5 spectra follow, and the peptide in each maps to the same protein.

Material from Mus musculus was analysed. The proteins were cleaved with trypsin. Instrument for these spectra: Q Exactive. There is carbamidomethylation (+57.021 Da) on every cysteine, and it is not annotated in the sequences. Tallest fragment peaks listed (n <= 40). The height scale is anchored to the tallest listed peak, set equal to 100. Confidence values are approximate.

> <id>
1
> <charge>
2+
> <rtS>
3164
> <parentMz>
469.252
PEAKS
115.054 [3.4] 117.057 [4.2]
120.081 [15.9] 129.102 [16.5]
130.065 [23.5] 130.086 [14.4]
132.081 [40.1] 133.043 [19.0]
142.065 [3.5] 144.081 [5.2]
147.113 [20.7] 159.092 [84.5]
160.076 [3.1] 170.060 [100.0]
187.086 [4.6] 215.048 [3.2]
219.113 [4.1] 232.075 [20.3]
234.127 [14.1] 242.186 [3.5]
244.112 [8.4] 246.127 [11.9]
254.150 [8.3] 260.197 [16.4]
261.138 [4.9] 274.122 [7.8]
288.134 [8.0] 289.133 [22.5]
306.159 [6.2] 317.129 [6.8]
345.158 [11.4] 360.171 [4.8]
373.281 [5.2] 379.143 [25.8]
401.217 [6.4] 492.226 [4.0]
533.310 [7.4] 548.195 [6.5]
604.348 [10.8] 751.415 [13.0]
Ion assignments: 147.113 y1 +K, 260.197 y2 +L, 373.281 y3 +I, 533.310 y4 +C, 604.348 y5 +A, 751.415 y6 +F, 129.102 y1-18, 130.086 y1-17, 242.186 y2-18, 306.159 a2, 345.158 internal-ACI, 379.143 internal-FAC, 492.226 internal-FACI, 120.081 immonium F, 133.043 immonium C(cam), 159.092 immonium W
Candidates: {"WFACILK": 0.99}

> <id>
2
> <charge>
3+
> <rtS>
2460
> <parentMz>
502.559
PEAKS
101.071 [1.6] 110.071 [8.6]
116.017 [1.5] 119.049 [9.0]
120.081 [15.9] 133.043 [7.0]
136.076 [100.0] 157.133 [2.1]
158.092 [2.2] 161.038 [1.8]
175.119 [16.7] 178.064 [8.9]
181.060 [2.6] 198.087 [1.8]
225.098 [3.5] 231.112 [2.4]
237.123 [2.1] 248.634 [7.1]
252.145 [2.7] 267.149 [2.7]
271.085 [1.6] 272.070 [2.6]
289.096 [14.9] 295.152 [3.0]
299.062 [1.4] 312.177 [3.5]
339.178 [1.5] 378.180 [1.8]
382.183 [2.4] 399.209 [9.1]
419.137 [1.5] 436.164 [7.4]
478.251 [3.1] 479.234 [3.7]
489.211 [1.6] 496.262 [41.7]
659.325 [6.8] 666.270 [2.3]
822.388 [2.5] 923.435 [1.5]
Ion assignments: 175.119 y1 +R, 312.177 y2 +H, 399.209 y3 +S, 496.262 y4 +P, 248.634 y4^2, 659.325 y5 +Y, 822.388 y6 +Y, 923.435 y7 +T, 289.096 b2 +CQ, 436.164 b3 +F, 158.092 y1-17, 295.152 y2-17, 382.183 y3-17, 478.251 y4-18, 479.234 y4-17, 271.085 b2-18, 272.070 b2-17, 419.137 b3-17, 133.043 a1, 225.098 internal-SH, 101.071 immonium Q, 110.071 immonium H, 120.081 immonium F, 136.076 immonium Y
Candidates: {"CQFFTYYPSHR": 0.99}

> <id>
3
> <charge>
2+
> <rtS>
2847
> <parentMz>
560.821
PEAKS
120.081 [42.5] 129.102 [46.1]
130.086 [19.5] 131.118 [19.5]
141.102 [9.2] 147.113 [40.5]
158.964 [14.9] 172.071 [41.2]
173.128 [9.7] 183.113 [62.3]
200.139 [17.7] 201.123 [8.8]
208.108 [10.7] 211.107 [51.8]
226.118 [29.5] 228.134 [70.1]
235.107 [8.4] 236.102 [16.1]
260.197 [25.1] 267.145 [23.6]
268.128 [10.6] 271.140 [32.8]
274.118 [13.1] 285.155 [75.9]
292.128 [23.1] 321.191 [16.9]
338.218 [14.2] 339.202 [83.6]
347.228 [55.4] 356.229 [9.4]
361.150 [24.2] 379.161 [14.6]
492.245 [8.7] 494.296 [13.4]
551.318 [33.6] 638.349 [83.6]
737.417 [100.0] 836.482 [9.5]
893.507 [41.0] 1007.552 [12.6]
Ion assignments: 147.113 y1 +K, 260.197 y2 +L, 347.228 y3 +S, 494.296 y4 +F, 551.318 y5 +G, 638.349 y6 +S, 737.417 y7 +V, 836.482 y8 +V, 893.507 y9 +G, 1007.552 y10 +N, 228.134 b2 +LN, 285.155 b3 +G, 129.102 y1-18, 130.086 y1-17, 211.107 b2-17, 267.145 b3-18, 268.128 b3-17, 200.139 a2, 172.071 internal-NG, 173.128 internal-SL-28, 183.113 internal-SL-18, 201.123 internal-SL, 235.107 internal-FS, 271.140 internal-NGV, 274.118 internal-SGF-18, 292.128 internal-SGF, 379.161 internal-SGFS, 120.081 immonium F
Candidates: {"LNGVVSGFSLK": 0.99}

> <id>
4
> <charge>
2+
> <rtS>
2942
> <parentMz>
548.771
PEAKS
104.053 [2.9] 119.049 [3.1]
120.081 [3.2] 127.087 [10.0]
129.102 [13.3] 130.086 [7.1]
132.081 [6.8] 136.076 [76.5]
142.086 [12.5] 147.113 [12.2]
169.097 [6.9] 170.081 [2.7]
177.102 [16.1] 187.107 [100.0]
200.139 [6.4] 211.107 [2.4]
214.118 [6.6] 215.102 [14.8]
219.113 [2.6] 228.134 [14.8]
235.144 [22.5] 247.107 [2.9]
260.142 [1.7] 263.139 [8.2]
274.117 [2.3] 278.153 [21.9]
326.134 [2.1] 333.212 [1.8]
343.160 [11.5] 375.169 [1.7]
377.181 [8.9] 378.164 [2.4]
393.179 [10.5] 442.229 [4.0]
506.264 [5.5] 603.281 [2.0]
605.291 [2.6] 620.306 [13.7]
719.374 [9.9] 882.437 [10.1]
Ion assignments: 147.113 y1 +K, 278.153 y2 +M, 393.179 y3 +D, 506.264 y4 +L, 620.306 y5 +N, 719.374 y6 +V, 882.437 y7 +Y, 215.102 b2 +DV, 378.164 b3 +Y, 129.102 y1-18, 130.086 y1-17, 260.142 y2-18, 375.169 y3-18, 603.281 y5-17, 187.107 a2, 200.139 internal-NL-28, 214.118 internal-VN, 228.134 internal-NL, 235.144 internal-VY-28, 263.139 internal-VY, 343.160 internal-NLD, 377.181 internal-YVN, 442.229 internal-VNLD, 104.053 immonium M, 136.076 immonium Y
Candidates: {"DVYVNLDMK": 0.99}

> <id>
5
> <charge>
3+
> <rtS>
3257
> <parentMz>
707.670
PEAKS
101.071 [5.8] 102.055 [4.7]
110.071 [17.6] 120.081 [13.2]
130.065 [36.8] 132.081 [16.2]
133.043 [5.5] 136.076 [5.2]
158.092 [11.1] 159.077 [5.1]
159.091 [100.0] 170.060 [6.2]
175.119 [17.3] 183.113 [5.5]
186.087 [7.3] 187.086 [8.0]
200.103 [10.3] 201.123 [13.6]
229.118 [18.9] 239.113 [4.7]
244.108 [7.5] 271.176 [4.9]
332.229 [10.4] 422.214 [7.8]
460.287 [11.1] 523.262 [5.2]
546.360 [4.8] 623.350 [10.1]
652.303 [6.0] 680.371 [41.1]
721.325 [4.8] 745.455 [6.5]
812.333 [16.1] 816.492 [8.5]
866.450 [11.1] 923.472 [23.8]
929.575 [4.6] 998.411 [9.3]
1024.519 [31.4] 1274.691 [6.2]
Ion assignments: 175.119 y1 +R, 460.287 y4 +TAL, 623.350 y5 +Y, 680.371 y6 +G, 866.450 y7 +W, 923.472 y8 +G, 1024.519 y9 +T, 186.087 b2 +NA, 422.214 b4 +VH, 523.262 b5 +T, 652.303 b6 +E, 812.333 b7 +C, 998.411 b8 +W, 721.325 b12^2, 271.176 y2-17, 158.092 a2, 159.077 internal-TG, 183.113 internal-VT-18, 201.123 internal-VT, 239.113 internal-HT, 244.108 internal-GW, 102.055 immonium E, 110.071 immonium H, 133.043 immonium C(cam), 136.076 immonium Y, 159.091 immonium W
Candidates: {"NAVHTECWVTGWGYTALR": 0.99}

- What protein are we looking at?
  Coagulation factor XI (F11, Q91Y47).

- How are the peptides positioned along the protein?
  WFACILK (73-79), DVYVNLDMK (113-121), LNGVVSGFSLK (181-191), CQFFTYYPSHR (327-337), NAVHTECWVTGWGYTALR (507-524).

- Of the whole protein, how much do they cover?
  9% (56 of 624 residues).